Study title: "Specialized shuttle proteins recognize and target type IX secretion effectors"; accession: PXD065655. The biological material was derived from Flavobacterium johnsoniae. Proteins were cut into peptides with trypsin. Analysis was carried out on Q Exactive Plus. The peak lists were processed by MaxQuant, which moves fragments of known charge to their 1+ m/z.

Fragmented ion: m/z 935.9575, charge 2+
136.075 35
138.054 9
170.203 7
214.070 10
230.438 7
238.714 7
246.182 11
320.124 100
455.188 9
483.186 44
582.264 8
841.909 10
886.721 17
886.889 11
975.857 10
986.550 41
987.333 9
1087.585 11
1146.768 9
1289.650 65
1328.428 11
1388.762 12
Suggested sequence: (+27.99)-QYYVSDTPTADIKDVK
Conf.: 40%
Next best: none close
Neutral mass: 1869.900 Da
Marked peaks: 246.182: y2+, 986.550: y9+, 1087.585: y10+, 1289.650: y12+, 320.124: b2+, 483.186: b3+, 582.264: b4+, 455.188: a3+, 136.075: Imm-Y